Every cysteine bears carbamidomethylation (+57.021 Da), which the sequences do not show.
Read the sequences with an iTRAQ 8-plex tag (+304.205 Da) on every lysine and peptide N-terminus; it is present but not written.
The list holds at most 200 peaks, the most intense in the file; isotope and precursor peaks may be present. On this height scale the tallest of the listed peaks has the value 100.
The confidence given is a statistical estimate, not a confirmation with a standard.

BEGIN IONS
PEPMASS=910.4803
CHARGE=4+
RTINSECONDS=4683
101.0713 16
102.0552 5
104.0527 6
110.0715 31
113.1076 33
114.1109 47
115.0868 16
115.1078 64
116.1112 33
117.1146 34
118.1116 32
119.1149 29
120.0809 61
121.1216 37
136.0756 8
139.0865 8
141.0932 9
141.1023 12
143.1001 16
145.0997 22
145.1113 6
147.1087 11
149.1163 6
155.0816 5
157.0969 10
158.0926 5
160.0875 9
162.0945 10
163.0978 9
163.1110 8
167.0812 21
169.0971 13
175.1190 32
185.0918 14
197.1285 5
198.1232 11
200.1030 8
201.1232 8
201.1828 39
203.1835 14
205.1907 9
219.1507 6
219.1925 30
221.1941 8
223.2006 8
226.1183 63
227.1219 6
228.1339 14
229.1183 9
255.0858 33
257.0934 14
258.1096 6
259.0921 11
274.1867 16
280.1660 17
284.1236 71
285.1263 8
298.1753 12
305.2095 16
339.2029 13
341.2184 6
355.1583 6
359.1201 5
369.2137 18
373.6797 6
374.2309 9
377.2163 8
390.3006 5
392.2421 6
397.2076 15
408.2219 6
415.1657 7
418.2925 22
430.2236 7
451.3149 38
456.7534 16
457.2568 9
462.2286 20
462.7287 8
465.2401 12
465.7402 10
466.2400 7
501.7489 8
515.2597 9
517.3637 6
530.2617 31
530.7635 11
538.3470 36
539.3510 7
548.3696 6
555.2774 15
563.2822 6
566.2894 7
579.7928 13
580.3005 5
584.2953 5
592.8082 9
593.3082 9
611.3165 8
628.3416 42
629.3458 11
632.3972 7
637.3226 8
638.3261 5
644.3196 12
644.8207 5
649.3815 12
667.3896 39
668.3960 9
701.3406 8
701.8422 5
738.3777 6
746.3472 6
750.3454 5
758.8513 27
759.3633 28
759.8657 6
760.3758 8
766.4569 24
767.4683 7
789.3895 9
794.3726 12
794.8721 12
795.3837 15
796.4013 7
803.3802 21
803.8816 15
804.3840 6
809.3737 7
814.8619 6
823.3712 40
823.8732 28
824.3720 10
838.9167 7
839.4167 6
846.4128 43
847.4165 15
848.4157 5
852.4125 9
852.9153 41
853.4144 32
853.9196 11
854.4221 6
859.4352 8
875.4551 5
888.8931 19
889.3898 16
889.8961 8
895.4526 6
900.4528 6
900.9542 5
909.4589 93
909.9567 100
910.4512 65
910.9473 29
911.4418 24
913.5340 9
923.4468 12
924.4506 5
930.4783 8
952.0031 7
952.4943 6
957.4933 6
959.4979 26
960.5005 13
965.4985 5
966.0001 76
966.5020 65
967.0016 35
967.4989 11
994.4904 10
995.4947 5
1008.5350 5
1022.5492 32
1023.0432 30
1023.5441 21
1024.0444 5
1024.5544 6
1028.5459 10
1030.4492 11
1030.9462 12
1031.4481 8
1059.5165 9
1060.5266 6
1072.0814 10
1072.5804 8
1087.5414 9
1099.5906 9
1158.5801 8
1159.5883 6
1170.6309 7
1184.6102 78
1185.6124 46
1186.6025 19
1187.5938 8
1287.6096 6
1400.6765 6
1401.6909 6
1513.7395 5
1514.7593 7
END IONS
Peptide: CTATNAAGTTQSHVLLLVQALPQISMPQEVR, 99%
PTMs: only the fixed ones
Calculated mass: 3637.9227 Da
Precursor error: -8.4 ppm
Intensity explained: 40%
Taxon: Homo sapiens
Observed mass: 3637.892 Da
Assignments: 101.0713 = Imm-Q | 102.0552 = Imm-E | 104.0527 = Imm-M | 110.0715 = Imm-H | 113.1076 = tag reporter | 114.1109 = tag reporter | 115.1078 = tag reporter | 116.1112 = tag reporter | 117.1146 = tag reporter | 118.1116 = tag reporter | 119.1149 = tag reporter | 121.1216 = tag reporter | 158.0926 = y1-NH3 | 175.1190 = y1 | 200.1030 = internal-AAG | 274.1867 = y2 | 305.2095 = cleaved tag | 339.2029 = internal-LPQ | 341.2184 = internal-LVQ | 355.1583 = internal-PQE | 465.2401 = b1 | 466.2400 = b1+i | 566.2894 = b2 | 584.2953 = y10-NH3^2 | 592.8082 = y10^2 | 593.3082 = y10^2+i | 611.3165 = y5-NH3 | 628.3416 = y5 | 629.3458 = y5+i | 637.3226 = b3 | 638.3261 = b3+i | 738.3777 = b4 | 794.3726 = b13-H2O^2 | 794.8721 = b13-H2O^2+i | 803.3802 = b13^2 | 803.8816 = b13^2+i | 804.3840 = b13^2+2i | 846.4128 = y7 | 847.4165 = y7+i | 848.4157 = y7+2i | 852.4125 = b5 | 852.9153 = b14^2 | 853.4144 = b14^2+i | 853.9196 = b14^2+2i | 854.4221 = b14^2+3i | 895.4526 = a6 | 900.4528 = b15-H2O^2 | 900.9542 = b15-H2O^2+i | 923.4468 = b6 | 924.4506 = b6+i | 957.4933 = b16-NH3^2 | 959.4979 = y8 | 960.5005 = y8+i | 966.0001 = b16^2 | 966.5020 = a7 | 967.4989 = a7+i | 994.4904 = b7 | 995.4947 = b7+i | 1022.5492 = b17^2 | 1023.0432 = b17^2+i | 1023.5441 = b17^2+2i | 1024.0444 = b17^2+3i | 1072.0814 = b18^2 | 1072.5804 = b18^2+i | 1087.5414 = y9 | 1184.6102 = y10 | 1185.6124 = y10+i

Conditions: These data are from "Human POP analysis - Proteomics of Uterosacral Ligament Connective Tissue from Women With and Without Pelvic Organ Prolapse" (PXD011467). Species: Homo sapiens. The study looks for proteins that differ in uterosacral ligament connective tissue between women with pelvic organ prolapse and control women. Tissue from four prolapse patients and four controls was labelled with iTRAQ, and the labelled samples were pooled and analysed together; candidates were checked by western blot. Conditions of this sample: material: uterosacral ligament connective tissue. Digest: trypsin. MS instrument: Q Exactive.